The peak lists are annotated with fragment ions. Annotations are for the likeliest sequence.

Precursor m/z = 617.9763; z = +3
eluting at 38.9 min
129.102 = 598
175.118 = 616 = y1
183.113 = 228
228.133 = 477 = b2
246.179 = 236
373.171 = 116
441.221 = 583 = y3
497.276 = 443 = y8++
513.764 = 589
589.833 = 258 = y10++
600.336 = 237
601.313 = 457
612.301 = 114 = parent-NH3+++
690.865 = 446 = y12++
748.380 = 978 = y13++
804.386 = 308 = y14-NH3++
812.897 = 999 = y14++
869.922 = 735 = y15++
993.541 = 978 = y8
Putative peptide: LNEDSN(+0.98)GKPLKVDHER - 98%
Mods: deamidation on N6
Monoisotopic mass: 1850.9123 Da
Precursor mass error: -2.8 ppm
Share of listed intensity explained: 74%
Cleavages seen: 8 of 15
Protein match: YicC family protein (PP_5295, Q88C88)
Location: 97-112
Protein's organism: Pseudomonas putida
Order taken from the database: S5-N6, G7-K8, P9-D13, H14-E15

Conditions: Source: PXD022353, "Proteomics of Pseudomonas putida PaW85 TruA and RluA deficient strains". Species: Pseudomonas putida KT2440. Sample details: strain: PaW85 (KT2440 isogenic); material: whole cells; genotype: rluA deletion; medium: M9 glucose + casamino acids; time: mid-log phase. The proteins underwent trypsin digestion. The spectra were recorded on LTQ Orbitrap XL.